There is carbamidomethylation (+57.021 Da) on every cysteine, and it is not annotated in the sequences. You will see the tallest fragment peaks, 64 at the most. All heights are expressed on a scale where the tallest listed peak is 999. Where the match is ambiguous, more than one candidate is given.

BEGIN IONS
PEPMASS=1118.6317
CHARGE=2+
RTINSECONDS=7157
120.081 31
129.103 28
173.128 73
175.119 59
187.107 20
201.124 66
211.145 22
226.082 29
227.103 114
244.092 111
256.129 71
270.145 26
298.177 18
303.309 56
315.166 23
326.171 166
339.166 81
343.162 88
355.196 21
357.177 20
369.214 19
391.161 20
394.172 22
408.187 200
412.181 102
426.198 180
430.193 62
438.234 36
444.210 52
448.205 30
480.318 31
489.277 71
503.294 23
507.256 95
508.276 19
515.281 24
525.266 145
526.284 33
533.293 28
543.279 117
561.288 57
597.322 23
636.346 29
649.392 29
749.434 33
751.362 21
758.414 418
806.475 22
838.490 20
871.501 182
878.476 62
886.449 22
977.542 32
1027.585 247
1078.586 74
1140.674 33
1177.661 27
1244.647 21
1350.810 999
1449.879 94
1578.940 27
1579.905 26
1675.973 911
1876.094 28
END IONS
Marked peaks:
y1: 175.119
y5: 503.294
y8: 758.414
y9: 871.501
y11: 1027.585
y12: 1140.674
y14: 1350.810
y15: 1449.879
y17: 1675.973
y17(2+): 838.490
y19: 1876.094
b5: 448.205
b6: 561.288
b9: 886.449
b3-H2O: 244.092
b4-H2O: 343.162
b5-H2O: 430.193
b6-H2O: 543.279
b11-H2O: 1078.586
a6: 533.293
internal SL-CO: 173.128
internal SV: 187.107
internal SL: 201.124
internal LP: 211.145
internal PE: 227.103
internal PGT: 256.129
internal SLP: 298.177
internal PEV: 326.171
internal LPGT: 369.214
internal PLLGV: 480.318
internal PEVPLL: 649.392
Possible identities:
* SSSVSLPEVPLLGVLPGTGGLTR - 99%
Modified residues: none
Formula: C99H170N26O32
Bonds covered: 11 of 22
Stretches of unproven order: S1-V4, P7-E8, P10-L11, G13-V14, P16-T18, G19-T22

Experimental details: Enzymatic digestion was performed using trypsin. The mass spectrometer used for acquisition was Q Exactive HF.